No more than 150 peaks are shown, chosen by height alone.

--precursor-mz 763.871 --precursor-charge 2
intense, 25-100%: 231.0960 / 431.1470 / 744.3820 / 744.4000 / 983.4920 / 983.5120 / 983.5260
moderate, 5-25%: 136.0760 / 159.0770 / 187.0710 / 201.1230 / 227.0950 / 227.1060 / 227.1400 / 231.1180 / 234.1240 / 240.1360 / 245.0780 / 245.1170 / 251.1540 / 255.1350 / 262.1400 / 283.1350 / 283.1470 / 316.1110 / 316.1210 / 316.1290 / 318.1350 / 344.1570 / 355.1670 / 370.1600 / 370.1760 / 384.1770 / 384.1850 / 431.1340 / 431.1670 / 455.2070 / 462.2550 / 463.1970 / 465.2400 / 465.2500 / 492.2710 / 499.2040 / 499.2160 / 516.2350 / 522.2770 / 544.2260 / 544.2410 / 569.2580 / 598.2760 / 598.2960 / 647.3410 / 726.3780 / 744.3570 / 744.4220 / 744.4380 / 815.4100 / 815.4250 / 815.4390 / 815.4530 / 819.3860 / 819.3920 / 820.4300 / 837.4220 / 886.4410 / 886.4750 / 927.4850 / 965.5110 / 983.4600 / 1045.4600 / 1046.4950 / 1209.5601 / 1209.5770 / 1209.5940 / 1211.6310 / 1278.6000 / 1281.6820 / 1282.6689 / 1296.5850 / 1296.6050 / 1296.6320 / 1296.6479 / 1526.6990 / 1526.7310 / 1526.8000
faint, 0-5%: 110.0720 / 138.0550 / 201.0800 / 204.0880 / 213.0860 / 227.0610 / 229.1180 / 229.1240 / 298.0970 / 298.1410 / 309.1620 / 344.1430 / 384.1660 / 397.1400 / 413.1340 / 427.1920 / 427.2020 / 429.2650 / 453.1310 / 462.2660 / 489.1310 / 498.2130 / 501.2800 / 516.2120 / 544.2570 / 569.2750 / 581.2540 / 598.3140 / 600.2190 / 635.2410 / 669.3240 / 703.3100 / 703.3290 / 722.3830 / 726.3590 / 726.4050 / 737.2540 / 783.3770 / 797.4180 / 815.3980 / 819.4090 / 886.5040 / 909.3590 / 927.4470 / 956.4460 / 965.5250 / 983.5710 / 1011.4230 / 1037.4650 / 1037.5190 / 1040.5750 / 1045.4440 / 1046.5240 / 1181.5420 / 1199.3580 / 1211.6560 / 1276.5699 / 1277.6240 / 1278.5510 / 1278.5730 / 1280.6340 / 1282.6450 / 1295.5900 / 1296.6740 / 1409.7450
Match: DAEDLPAAPGQSIDK
Reliability: 0.99
Not ruled out: none
Mods: none
Monoisotopic mass: 1525.7260 Da
Explained intensity: 24%
Residues the ladder does not order: D1-A2, G10-Q11, S12-I13, D14-K15
Labelled peaks: 983.5120 = y10, 744.3820 = y7, 431.1470 = b4, 815.4250 = y8, 316.1110 = b3, 187.0710 = b2, 544.2260 = b5, 240.1360 = int(PAA), 159.0770 = a2, 245.1170 = y2-17, 1526.7310 = prec, 647.3410 = y6, 726.3780 = y7-18, 462.2550 = y4, 1211.6310 = y12, 262.1400 = y2, 492.2710 = y10^2+, 965.5110 = y10-18, 886.4750 = y9, 413.1340 = b4-18, 797.4180 = y8-18

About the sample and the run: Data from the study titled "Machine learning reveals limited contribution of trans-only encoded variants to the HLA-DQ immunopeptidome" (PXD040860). The material is from Homo sapiens. Experimental condition: run type: fraction series; strain: IHW09090; material: HLA-homozygous B lymphoblastoid cells; medium: RPMI with 15% fetal bovine serum and sodium pyruvate; extract: HLA-DQ-bound peptides (SPVL3 antibody affinity eluate); fraction: RP-HPLC fraction 18. Note that the peptides were measured with no protease digestion. The instrument in this experiment was TripleTOF 5600.